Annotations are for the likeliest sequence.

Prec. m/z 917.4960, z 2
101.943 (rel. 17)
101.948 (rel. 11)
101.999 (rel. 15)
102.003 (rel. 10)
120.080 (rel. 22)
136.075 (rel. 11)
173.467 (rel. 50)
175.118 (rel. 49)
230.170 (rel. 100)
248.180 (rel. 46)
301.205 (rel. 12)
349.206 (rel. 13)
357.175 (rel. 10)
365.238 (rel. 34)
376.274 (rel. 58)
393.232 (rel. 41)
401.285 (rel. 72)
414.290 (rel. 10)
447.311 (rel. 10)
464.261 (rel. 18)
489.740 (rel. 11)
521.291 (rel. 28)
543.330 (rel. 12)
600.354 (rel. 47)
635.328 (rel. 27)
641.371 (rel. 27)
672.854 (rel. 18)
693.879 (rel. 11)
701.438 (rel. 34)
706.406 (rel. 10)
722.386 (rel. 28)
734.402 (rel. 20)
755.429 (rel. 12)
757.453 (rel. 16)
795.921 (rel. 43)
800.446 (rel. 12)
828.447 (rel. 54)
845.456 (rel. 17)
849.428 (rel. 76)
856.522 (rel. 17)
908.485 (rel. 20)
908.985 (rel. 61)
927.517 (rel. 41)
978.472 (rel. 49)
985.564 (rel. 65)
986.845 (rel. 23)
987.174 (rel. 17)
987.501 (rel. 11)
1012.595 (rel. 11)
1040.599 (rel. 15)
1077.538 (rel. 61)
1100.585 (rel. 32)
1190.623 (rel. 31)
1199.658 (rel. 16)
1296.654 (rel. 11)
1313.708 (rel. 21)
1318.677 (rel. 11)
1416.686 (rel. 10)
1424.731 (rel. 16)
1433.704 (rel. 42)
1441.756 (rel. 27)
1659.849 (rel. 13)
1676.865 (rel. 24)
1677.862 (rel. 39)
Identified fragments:
- y1 +R, 175.118
- y3 +LL, 401.285
- y6 +LQD, 757.453
- y7 +V, 856.522
- y8 +E, 985.564
- y9 +D, 1100.585
- y10 +V, 1199.658
- y11 +N, 1313.708
- y12 +Q, 1441.756
- b1 +(tmt)-Y, 393.232
- b2 +Q, 521.291
- b3 +N, 635.328
- b4 +V, 734.402
- b5 +D, 849.428
- b6 +E, 978.472
- b7 +V, 1077.538
- b8 +L, 1190.623
- b9 +Q, 1318.677
- b10 +D, 1433.704
- y12-NH3, 1424.731
- b10-NH3, 1416.686
- a1, 365.238
- a4, 706.406
- precursor-H2O^2, 908.485
- precursor-NH3^2, 908.985
- int LQD, 357.175
- immonium Y, 136.075
- intact tag, 230.170
Matches:
1) (tmt)-YQNVDEVLQDLLR [secure]
PTMs: a TMT 6/10/11-plex tag on the N-terminus | Theoretical neutral mass: 1832.9835 Da | Matched intensity: 54% | Bond coverage: 11 of 12 | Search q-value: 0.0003 | Source protein: Uncharacterized protein (CTHT_0048940, G0SB54) | Organism: Chaetomium thermophilum | Residues the ladder does not order: none

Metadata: Species of origin: Thermochaetoides thermophila. Sample conditions: strain: CGMCC 3.17990; material: mycelium; medium: CCM medium; time: 3 days growth; temperature: 30, 50 and 55 °C mixed in one TMT set; fraction: 4. enzyme=trypsin. Acquired on Q Exactive Plus with HCD.